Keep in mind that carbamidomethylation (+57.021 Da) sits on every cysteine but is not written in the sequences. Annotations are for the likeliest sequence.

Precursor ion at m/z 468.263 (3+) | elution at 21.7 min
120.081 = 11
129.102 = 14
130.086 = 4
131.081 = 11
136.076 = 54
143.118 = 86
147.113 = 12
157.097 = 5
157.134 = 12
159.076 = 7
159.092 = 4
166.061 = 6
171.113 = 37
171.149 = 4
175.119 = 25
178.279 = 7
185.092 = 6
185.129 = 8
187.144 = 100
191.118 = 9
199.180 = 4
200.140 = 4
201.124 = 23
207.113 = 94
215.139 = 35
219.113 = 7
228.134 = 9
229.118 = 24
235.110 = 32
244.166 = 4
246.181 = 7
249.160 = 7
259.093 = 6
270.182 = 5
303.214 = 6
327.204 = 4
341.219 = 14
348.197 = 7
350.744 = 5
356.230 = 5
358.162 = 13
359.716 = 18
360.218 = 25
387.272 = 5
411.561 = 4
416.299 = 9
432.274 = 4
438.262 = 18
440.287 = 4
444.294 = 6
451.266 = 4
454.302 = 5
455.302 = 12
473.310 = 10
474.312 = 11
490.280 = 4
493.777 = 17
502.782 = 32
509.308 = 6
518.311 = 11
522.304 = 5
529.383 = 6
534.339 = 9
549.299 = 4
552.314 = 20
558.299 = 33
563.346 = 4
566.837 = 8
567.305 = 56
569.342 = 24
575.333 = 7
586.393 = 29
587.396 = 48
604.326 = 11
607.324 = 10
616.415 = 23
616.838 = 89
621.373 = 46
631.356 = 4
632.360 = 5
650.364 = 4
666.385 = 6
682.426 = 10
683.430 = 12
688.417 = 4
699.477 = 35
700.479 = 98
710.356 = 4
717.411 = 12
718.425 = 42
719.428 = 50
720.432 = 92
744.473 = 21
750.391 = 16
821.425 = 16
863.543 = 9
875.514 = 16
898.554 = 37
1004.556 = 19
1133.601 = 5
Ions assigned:
175.119,y1+ +R
303.214,y2+ +K
416.299,y3+ +L
529.383,y4+ +L
616.415,y5+ +S
744.473,y6+ +Q
875.514,y7+ +M
438.262,y7++
1004.556,y8+ +E
502.782,y8++
1133.601,y9+ +E
567.305,y9++
616.838,y10++ +V
411.561,y10+++
171.113,b2+ +AV
270.182,b3+ +V
200.140,y3-NH3++
493.777,y8-H2O++
558.299,y9-H2O++
143.118,a2+
358.162,internal VEE
Candidates, best first:
- AVVEEMQSLLKR	0.99
Elemental formula: C60H107N17O19S
Theoretical neutral mass: 1401.7650 Da
Intensity explained: 28%
Bonds covered: 10 of 11
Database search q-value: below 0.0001
Organism: Mus musculus
Measured neutral mass: 1401.767 Da

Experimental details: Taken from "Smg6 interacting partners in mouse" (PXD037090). Source organism: Mus musculus. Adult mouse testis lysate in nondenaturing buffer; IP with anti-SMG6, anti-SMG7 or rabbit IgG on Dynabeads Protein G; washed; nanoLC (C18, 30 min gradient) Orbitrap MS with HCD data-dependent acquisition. Conditions of this sample: material: chromatoid body from testis; genotype: Smg6 germ-cell conditional knockout (Ngn3-Cre); extract: DDX4 immunoprecipitation (chromatoid body isolation). For digestion, trypsin was used. Which instrument and fragmentation? LTQ Orbitrap Elite and HCD.